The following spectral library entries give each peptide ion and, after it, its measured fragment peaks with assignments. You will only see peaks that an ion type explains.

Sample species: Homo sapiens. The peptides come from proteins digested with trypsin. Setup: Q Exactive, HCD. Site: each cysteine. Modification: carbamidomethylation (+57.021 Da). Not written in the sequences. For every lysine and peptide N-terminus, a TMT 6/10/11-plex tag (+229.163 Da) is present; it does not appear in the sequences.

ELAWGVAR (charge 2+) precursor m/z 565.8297
1) [112.087, 6.3] <imm. R-17>
2) [143.118, 4.6] <int(VA-28)>
3) [158.092, 21.5] <y1-17>
4) [159.092, 15.8] <imm. W>
5) [171.113, 2.4] <int(VA)>
6) [175.119, 75.0] <y1>
7) [228.134, 2.3] <int(GVA)>
8) [229.130, 22.0] <y2-17>
9) [230.170, 50.1] <whole tag>
10) [244.108, 7.0] <int(WG)>
11) [246.156, 8.1] <y2>
12) [258.124, 3.1] <int(AW)>
13) [315.146, 5.2] <int(AWG)>
14) [328.198, 3.4] <y3-17>
15) [331.218, 18.3] <a1>
16) [343.177, 2.9] <int(WGV)>
17) [345.225, 4.4] <y3>
18) [359.213, 45.8] <b1>
19) [385.221, 3.4] <y4-17>
20) [402.246, 9.3] <y4>
21) [414.214, 3.7] <int(AWGV)>
22) [428.230, 4.7] <int(LAWG)>
23) [444.303, 6.8] <a2>
24) [472.298, 33.4] <b2>
25) [515.340, 4.6] <a3>
26) [543.335, 54.4] <b3>
27) [556.825, 8.2] <parent-18^2+>
28) [571.299, 11.9] <y5-17>
29) [588.326, 13.2] <y5>
30) [642.335, 2.5] <y6-17>
31) [659.364, 18.6] <y6>
32) [701.420, 8.5] <a4>
33) [729.415, 24.1] <b4>
34) [758.443, 2.9] <a5>
35) [772.448, 36.1] <y7>
36) [786.437, 100.0] <b5>
37) [857.510, 11.1] <a6>
38) [885.505, 24.4] <b6>
39) [956.542, 6.3] <b7>
Posterior probability: 99%

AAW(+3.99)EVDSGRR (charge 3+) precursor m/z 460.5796
1) [102.055, 4.0] <imm. E>
2) [112.087, 12.4] <imm. R-17>
3) [157.108, 4.9] <y1-18>
4) [158.092, 17.0] <y1-17>
5) [175.119, 100.0] <y1>
6) [229.627, 7.2] <y4-17^2+>
7) [230.170, 37.6] <whole tag>
8) [238.140, 70.8] <y4^2+>
9) [273.213, 10.2] <a1>
10) [295.654, 3.3] <y5^2+>
11) [301.162, 4.4] <int(SGR)>
12) [301.207, 24.3] <b1>
13) [331.219, 18.4] <y2>
14) [344.250, 6.2] <a2>
15) [345.188, 9.7] <y6^2+>
16) [371.215, 10.0] <y3-17>
17) [372.245, 23.6] <b2>
18) [416.189, 4.4] <int(DSGR)>
19) [458.247, 17.6] <y4-17>
20) [475.274, 9.8] <y4>
21) [496.234, 3.3] <y8-17^2+>
22) [562.320, 23.7] <b3>
23) [573.275, 14.9] <y5-17>
24) [590.302, 4.9] <y5>
25) [663.367, 9.2] <a4>
26) [672.344, 4.4] <y6-17>
27) [673.349, 5.0] <b4-18>
28) [691.362, 21.6] <b4>
29) [801.390, 4.8] <y7-17>
30) [905.458, 4.0] <b6>
Posterior probability: 90%